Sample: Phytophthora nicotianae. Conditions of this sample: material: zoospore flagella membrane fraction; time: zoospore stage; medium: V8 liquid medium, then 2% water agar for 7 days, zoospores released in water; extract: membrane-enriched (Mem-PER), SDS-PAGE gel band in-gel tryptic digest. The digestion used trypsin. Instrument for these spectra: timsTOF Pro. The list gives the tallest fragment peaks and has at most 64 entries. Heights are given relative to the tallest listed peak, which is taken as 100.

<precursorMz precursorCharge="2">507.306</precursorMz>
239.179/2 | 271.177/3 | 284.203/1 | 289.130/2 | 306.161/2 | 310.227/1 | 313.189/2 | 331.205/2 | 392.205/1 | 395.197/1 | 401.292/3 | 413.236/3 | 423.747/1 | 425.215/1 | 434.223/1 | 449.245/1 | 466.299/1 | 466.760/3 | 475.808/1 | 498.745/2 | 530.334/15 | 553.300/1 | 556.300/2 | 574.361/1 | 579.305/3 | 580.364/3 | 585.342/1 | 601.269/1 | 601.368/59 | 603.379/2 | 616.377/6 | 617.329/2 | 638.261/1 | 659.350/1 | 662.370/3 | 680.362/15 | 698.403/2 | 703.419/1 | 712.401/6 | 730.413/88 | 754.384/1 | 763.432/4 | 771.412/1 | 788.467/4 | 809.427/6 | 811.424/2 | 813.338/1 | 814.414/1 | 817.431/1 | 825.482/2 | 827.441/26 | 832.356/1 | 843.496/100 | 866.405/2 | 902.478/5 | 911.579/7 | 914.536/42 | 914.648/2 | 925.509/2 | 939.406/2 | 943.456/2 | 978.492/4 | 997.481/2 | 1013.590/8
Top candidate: VALEAEIIR, confident
Mods: none; Formula: C45H80N12O14; Calculated mass: 1012.5917 Da; Explained intensity: 67%; Bonds covered: 6 of 8; Precursor neutral mass: 1012.597 Da; Residues whose order the peaks leave open: I7-R9
Peak assignments: 271.177 -> y2-NH3+ | 401.292 -> y3+ | 413.236 -> b4+ | 530.334 -> y4+ | 601.368 -> y5+ | 712.401 -> y6-H2O+ | 730.413 -> y6+ | 825.482 -> y7-H2O+ | 843.496 -> y7+ | 914.536 -> y8+